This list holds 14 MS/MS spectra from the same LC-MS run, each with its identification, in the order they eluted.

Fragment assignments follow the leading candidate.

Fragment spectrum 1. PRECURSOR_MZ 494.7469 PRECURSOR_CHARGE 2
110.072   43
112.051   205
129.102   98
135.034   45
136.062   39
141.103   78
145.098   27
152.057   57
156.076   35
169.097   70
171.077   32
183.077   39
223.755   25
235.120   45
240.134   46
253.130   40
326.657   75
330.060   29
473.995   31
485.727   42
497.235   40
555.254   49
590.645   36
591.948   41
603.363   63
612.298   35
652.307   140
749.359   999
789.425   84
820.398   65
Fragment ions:
| m/z | ion |
|---|---|
| 110.072 | immonium H |
| 141.103 | a2 |
| 156.076 | y1 |
| 169.097 | b2 |
| 235.120 | y2-18 |
| 240.134 | b3 |
| 253.130 | y2 |
| 326.657 | y7(2+) |
| 497.235 | int PPSGSA |
| 555.254 | y6 |
| 652.307 | y7 |
| 749.359 | y8 |
| 820.398 | y9 |
Top candidate: APAPPSGSAPH
Conf.: confident

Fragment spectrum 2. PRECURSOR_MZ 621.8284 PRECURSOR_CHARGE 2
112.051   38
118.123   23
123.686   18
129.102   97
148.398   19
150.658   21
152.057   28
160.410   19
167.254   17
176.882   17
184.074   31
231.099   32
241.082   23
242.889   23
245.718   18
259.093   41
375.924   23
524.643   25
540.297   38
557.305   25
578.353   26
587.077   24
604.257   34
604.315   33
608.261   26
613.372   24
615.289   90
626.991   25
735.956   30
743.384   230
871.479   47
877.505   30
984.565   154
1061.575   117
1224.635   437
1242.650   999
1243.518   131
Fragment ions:
| m/z | ion |
|---|---|
| 231.099 | a2 |
| 241.082 | b2-18 |
| 259.093 | b2 |
| 557.305 | y8(2+) |
| 615.289 | y4 |
| 743.384 | y5 |
| 871.479 | y6 |
| 984.565 | y7 |
| 1061.575 | b8 |
| 1242.650 | prec |
Top candidate: EEIKKNYRY
Conf.: confident

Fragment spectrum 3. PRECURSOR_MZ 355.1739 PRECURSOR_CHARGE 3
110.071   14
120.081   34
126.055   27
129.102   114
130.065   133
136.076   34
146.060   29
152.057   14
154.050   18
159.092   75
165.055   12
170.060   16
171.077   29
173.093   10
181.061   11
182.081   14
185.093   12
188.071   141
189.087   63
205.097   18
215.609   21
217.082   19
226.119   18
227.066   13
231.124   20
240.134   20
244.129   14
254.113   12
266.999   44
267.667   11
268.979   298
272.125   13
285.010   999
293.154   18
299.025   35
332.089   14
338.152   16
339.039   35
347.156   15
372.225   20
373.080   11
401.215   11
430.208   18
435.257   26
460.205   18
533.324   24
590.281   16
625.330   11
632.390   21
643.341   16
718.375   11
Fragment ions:
| m/z | ion |
|---|---|
| 159.092 | immonium W |
| 173.093 | b3(2+) |
| 189.087 | a2 |
| 205.097 | y1 |
| 217.082 | b2 |
| 430.208 | b8(2+) |
| 460.205 | b4 |
Top candidate: SEKDKPSSW
Conf.: fairly confident

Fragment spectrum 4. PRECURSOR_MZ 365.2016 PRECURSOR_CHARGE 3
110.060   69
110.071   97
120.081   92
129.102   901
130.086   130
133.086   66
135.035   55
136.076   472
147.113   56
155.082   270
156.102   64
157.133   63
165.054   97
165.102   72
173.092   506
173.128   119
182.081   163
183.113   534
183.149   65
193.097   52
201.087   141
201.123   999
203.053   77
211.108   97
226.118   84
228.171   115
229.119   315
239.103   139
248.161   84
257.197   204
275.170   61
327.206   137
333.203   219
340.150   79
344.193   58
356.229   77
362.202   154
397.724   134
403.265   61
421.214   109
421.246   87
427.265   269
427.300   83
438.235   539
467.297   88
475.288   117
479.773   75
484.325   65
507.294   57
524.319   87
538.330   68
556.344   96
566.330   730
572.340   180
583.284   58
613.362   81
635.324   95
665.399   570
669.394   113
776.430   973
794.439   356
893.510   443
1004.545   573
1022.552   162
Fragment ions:
| m/z | ion |
|---|---|
| 136.076 | immonium Y |
| 173.092 | a2 |
| 182.081 | y1 |
| 201.087 | b2 |
| 201.123 | int EV-28 |
| 211.108 | y4-17(2+) |
| 228.171 | int VK |
| 229.119 | int EV |
| 239.103 | y2 |
| 257.197 | int KK |
| 333.203 | y6(2+) |
| 397.724 | y7(2+) |
| 427.300 | int VKKA |
| 438.235 | y4 |
| 566.330 | y5 |
| 665.399 | y6 |
| 776.430 | y7-18 |
| 794.439 | y7 |
| 893.510 | y8 |
| 1004.545 | y9-18 |
| 1022.552 | y9 |
Top candidate: AEVEVKKAGY
Conf.: confident
Probable second peptide in the scan: ALKNPPINTK [z=3] - y1 147.113, y2 248.161, y3 362.202, b4 427.265, y4 475.288, b5 524.319, y5 572.340, y6 669.394

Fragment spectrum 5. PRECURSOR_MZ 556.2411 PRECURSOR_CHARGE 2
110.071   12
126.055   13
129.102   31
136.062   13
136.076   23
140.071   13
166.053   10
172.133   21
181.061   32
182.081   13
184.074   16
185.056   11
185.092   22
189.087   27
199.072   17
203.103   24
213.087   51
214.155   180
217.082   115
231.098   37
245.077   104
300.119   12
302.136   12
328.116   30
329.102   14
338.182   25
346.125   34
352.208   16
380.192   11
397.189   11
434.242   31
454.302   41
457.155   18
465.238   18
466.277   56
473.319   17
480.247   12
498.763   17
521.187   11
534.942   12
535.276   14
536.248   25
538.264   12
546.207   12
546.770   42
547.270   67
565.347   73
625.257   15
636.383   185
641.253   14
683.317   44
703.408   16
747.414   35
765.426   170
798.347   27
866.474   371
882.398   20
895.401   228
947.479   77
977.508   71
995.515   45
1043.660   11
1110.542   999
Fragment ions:
| m/z | ion |
|---|---|
| 166.053 | y1 |
| 189.087 | a2 |
| 199.072 | b2-18 |
| 217.082 | b2 |
| 536.248 | y5 |
| 683.317 | y6 |
| 798.347 | y7 |
| 895.401 | y8 |
Top candidate: SEPDFGGKQM(+15.99)
Conf.: fairly confident
Probable second peptide in the scan: DETEAVKRY [z=2] - y1 182.081, b2 245.077, y2 338.182, b3 346.125, y3 466.277, b5 546.207, y4 565.347, y5 636.383, y6 765.426, y7 866.474, y8 995.515

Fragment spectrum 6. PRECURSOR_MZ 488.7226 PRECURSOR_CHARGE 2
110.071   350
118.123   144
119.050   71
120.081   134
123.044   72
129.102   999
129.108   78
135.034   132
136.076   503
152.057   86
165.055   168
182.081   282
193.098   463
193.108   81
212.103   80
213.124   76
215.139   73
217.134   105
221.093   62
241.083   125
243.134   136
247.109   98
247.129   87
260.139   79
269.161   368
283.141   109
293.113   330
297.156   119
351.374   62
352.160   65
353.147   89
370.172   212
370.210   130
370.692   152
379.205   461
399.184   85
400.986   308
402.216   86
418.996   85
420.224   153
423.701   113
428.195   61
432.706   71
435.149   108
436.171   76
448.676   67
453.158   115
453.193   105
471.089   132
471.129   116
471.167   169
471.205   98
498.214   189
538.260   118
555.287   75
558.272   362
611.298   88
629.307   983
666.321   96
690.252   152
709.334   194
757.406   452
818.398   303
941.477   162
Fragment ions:
| m/z | ion |
|---|---|
| 136.076 | immonium Y |
| 182.081 | y1 |
| 212.103 | b2 |
| 283.141 | b3 |
| 293.113 | y2-18 |
| 352.160 | b4-18 |
| 353.147 | b4-17 |
| 370.172 | b4 |
| 538.260 | b6 |
| 666.321 | b7 |
Top candidate: NPASPAQEY
Conf.: confident
Probable second peptide in the scan: GYKAGMTHI [z=2] - b2 221.093, y2 269.161, y3 370.210, b4 420.224, y5 558.272, y6 629.307, b7 709.334, y7 757.406

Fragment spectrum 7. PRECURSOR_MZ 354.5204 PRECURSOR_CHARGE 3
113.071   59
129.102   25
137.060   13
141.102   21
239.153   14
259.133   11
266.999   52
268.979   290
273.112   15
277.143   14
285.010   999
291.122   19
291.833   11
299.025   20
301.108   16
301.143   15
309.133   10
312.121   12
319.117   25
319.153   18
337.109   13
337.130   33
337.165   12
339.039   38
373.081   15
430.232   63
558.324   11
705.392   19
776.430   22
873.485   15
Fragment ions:
| m/z | ion |
|---|---|
| 129.102 | y1-18 |
| 259.133 | y2-17 |
| 291.833 | y8(3+) |
| 430.232 | y4 |
| 558.324 | y5 |
| 705.392 | y6 |
| 776.430 | y7 |
| 873.485 | y8 |
Top candidate: GMPAFKPGEK
Conf.: fairly confident

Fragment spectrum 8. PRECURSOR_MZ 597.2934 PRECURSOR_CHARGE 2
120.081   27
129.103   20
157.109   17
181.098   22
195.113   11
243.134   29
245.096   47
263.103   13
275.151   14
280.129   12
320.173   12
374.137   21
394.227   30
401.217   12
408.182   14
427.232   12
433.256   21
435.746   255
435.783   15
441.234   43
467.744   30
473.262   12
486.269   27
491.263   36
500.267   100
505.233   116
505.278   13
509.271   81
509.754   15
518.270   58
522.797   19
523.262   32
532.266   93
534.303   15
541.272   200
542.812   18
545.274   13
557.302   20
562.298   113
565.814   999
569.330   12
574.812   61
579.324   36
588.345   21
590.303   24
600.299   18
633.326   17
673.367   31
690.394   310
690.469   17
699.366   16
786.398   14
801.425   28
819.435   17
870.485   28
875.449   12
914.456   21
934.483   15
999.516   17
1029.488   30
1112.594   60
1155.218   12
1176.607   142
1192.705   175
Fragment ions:
| m/z | ion |
|---|---|
| 120.081 | immonium F |
| 263.103 | y2-17 |
| 280.129 | y2 |
| 600.299 | b5 |
| 699.366 | b6 |
| 786.398 | b7 |
| 914.456 | b8 |
Top candidate: KEVNEVSQNF
Conf.: fairly confident
Probable second peptide in the scan: RYLEKPM(+15.99)EI [z=2] - b2 320.173, y3 408.182, b3 433.256, y4 505.233, b4 562.298, y5 633.326, b5 690.394, y7 875.449, b7 934.483

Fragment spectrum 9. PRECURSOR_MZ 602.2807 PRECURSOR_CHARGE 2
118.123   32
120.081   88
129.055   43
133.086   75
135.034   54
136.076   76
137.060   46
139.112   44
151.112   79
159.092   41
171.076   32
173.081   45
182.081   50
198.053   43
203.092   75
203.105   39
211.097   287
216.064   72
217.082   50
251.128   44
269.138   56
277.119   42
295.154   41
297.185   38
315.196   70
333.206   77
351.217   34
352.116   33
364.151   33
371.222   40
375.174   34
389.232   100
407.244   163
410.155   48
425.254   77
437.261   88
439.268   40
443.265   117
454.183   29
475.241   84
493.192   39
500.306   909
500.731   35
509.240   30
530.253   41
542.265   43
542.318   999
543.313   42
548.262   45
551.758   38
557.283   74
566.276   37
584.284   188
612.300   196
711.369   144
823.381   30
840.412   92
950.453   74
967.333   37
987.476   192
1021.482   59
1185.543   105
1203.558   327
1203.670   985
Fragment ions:
| m/z | ion |
|---|---|
| 120.081 | immonium F |
| 159.092 | immonium W |
| 217.082 | b2 |
| 364.151 | b3 |
| 475.241 | y3 |
| 493.192 | b4 |
| 551.758 | y8(2+) |
| 612.300 | y4 |
| 711.369 | y5 |
| 823.381 | y6-17 |
| 840.412 | y6 |
| 987.476 | y7 |
| 1203.558 | prec |
Top candidate: TDFEVHRNW
Conf.: fairly confident

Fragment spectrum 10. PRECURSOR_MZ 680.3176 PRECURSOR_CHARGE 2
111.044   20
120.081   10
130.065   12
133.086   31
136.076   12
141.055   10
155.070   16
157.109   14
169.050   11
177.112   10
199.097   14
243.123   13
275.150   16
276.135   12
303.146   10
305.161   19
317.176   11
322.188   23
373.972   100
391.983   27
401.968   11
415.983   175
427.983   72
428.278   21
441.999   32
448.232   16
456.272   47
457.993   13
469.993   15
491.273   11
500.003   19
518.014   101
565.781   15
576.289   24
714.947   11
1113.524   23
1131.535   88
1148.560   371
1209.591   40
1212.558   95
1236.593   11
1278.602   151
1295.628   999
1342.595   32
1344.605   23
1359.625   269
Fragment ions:
| m/z | ion |
|---|---|
| 120.081 | immonium F |
| 136.076 | immonium Y |
| 303.146 | b2-17 |
| 305.161 | y2-17 |
| 322.188 | y2 |
| 448.232 | b3 |
| 576.289 | b4 |
| 1359.625 | prec |
Top candidate: RYQQWM(+15.99)ERF
Conf.: fairly confident

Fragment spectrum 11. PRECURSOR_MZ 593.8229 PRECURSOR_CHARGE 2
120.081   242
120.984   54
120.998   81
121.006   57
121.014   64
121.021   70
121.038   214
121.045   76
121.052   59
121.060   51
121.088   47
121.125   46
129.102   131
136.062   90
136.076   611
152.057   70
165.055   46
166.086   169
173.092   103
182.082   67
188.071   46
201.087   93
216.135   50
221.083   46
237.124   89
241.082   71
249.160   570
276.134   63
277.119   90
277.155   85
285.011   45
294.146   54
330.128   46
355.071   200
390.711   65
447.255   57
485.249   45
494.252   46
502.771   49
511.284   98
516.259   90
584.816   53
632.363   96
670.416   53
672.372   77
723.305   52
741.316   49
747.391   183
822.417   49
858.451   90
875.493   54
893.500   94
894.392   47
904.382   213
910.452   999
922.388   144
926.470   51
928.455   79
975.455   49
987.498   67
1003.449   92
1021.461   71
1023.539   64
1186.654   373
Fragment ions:
| m/z | ion |
|---|---|
| 120.081 | immonium F |
| 136.076 | immonium Y |
| 166.086 | y1 |
| 276.134 | y2-18 |
| 277.119 | y2-17 |
| 294.146 | y2 |
| 390.711 | b6(2+) |
| 447.255 | b7(2+) |
| 502.771 | b8-17(2+) |
| 511.284 | b8(2+) |
| 584.816 | prec-18(2+) |
| 875.493 | b7-18 |
| 893.500 | b7 |
Top candidate: KYHTHLLQF
Conf.: fairly confident
Probable second peptide in the scan: AEEWYKSKF [z=2] - b2 201.087, b3 330.128, y5 672.372, y6 858.451, y7 987.498

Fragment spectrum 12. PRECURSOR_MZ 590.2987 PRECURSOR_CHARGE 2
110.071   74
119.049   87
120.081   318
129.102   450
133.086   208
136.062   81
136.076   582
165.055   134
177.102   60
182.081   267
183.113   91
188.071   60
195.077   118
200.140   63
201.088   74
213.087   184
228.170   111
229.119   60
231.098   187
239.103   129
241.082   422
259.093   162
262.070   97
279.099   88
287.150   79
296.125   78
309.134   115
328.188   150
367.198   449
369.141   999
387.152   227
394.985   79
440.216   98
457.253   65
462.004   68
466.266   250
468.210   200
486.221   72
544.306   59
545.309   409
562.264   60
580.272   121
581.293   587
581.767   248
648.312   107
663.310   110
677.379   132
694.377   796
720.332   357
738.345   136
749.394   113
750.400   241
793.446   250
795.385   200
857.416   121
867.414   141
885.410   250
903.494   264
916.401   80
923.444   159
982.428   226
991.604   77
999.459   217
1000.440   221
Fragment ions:
| m/z | ion |
|---|---|
| 136.076 | immonium Y |
| 182.081 | y1 |
| 228.170 | int VK |
| 229.119 | int LD |
| 231.098 | a2 |
| 239.103 | y2 |
| 241.082 | b2-18 |
| 259.093 | b2 |
| 328.188 | int VLD |
| 367.198 | y3 |
| 369.141 | b3-18 |
| 387.152 | b3 |
| 466.266 | y4 |
| 468.210 | b4-18 |
| 486.221 | b4 |
| 581.293 | y5 |
| 694.377 | y6 |
| 793.446 | y7 |
| 795.385 | b7-18 |
| 903.494 | y8-18 |
Top candidate: EEQVLDVKGY
Conf.: confident
Probable second peptide in the scan: EEIHATGFNY [z=2] - y2 296.125, b5 580.272, b7 738.345, b8 885.410, b9 999.459

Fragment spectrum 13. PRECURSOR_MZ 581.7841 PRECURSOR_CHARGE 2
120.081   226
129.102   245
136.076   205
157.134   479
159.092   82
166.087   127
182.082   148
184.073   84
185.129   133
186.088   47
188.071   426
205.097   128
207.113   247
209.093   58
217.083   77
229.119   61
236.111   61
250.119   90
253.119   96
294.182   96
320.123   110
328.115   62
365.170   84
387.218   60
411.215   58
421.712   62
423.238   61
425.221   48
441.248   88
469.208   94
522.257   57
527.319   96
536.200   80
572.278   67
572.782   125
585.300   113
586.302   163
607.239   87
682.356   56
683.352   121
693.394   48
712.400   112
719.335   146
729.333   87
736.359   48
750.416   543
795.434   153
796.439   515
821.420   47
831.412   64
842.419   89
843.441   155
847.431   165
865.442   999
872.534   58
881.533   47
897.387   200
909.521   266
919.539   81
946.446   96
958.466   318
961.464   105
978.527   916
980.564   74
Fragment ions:
| m/z | ion |
|---|---|
| 159.092 | immonium W |
| 205.097 | y1 |
| 320.123 | y2 |
| 527.319 | b5 |
| 572.782 | prec-18(2+) |
| 712.400 | b7 |
| 843.441 | b8 |
| 958.466 | b9 |
Top candidate: KELGVGQMDW
Conf.: fairly confident

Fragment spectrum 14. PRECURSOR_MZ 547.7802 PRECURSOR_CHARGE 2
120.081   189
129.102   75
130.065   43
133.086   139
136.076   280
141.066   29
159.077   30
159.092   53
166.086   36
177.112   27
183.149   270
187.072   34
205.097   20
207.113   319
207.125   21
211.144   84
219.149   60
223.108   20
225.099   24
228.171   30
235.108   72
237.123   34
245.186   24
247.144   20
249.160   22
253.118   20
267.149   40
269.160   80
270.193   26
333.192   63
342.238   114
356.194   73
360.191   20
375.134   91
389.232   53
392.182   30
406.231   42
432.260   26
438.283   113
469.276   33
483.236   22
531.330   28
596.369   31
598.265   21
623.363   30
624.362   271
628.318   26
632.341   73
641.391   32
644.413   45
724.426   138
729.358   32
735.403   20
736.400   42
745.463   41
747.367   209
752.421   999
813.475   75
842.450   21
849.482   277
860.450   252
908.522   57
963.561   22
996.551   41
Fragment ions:
| m/z | ion |
|---|---|
| 136.076 | immonium Y |
| 207.113 | a2 |
| 235.108 | b2 |
| 269.160 | y2 |
| 356.194 | y3 |
| 392.182 | int YID |
| 469.276 | y4 |
| 632.341 | y5 |
| 729.358 | y6-18 |
| 747.367 | y6 |
| 860.450 | y7 |
Top candidate: AYIDYLSHL
Conf.: confident
Probable second peptide in the scan: GEYTLVVKW [z=2] - b2 187.072, y1 205.097, y2 333.192, y3 432.260, y4 531.330, y5 644.413, y6 745.463, y7 908.522

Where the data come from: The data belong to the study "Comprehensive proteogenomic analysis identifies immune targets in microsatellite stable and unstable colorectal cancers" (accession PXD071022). The material is from Homo sapiens. Conditions of this sample: material: primary tumor tissue (sigmoid colon); clinical group: colon adenocarcinoma; extract: HLA class I peptides (W6/32 immunoprecipitation). Protease treatment was omitted before the peptides were measured. The instrument was Orbitrap Ascend.